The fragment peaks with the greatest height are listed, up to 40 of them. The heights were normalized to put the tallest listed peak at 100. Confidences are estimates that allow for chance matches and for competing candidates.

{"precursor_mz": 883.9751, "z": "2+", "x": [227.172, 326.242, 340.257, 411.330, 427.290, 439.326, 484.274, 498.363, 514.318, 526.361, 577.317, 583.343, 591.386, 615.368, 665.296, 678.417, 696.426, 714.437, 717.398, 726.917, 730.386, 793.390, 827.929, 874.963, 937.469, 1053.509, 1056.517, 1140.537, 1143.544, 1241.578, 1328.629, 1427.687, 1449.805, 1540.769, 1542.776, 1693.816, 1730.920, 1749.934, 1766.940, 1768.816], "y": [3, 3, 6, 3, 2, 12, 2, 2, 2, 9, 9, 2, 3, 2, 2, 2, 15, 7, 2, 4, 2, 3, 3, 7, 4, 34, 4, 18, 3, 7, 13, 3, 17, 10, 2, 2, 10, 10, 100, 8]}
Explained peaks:
577.317  y4
793.390  y6 +SE
1053.509  y8 +PY
1140.537  y9 +S
1241.578  y10 +T
1328.629  y11 +S
1427.687  y12 +V
1540.769  y13 +I
227.172  b2 +LL
340.257  b3 +I
439.326  b4 +V
526.361  b5 +S
714.437  b7 +TS
696.426  b7-H2O
411.330  a4
498.363  a5
874.963  parent-H2O(2+)
1766.940  parent
326.242  internal LIV
Call: LLIVSTSPYSEK[+86.0368]DTK
Confidence: 0.70
Other possibilities: LLIVSTSPYSEKDTK[+86.0368], probability 0.20
Observed mass: 1765.936 Da

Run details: The sample was prepared from Mus musculus. Kidney tissue ground in liquid nitrogen and lysed in 8 M urea with deacetylase inhibitors (NAM, TSA). Proteins reduced with DTT, alkylated with iodoacetamide and digested with trypsin. Lactyl-lysine peptides enriched, analysed by LC-MS/MS on a timsTOF Pro. Protein digestion was performed with trypsin. The mass spectrometer was timsTOF Pro. Where isotope peaks gave a fragment's charge, it was converted to its singly charged m/z.